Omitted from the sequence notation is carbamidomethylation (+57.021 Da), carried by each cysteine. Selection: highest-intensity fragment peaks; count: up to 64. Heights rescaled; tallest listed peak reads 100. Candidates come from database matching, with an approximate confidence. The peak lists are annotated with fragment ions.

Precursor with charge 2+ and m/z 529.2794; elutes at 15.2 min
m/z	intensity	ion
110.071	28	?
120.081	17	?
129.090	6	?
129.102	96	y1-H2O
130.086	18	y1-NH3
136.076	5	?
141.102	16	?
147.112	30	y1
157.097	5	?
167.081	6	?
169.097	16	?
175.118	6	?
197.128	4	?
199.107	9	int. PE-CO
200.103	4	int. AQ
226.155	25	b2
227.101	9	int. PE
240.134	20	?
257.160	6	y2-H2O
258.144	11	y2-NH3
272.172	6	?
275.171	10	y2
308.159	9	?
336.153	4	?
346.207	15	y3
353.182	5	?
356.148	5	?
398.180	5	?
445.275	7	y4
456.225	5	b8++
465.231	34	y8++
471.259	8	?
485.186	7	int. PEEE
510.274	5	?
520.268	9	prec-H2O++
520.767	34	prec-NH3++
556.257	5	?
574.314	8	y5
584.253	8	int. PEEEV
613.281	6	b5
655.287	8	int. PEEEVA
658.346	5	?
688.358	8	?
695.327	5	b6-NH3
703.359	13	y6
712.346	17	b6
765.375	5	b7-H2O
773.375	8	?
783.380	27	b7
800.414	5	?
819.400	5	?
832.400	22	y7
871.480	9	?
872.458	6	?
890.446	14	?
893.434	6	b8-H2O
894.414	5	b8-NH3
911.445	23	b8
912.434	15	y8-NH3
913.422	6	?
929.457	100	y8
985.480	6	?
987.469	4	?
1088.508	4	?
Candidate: KPEEEVAQK
Estimated confidence: very strong
Modifications: none | Calculated mass: 1056.5451 Da | Error: -0.8 ppm | Share of listed intensity explained: 69% | Backbone bonds with an ion: 8 of 8 | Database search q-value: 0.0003 | Taxon: Homo sapiens | Measured neutral mass: 1056.544 Da | Stretches of unproven order: none

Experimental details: The sample comes from Homo sapiens. Recorded for this sample: material: cell lysate affinity pull-down. The proteins had been digested by trypsin. Spectra from Q Exactive Plus, fragmentation method HCD.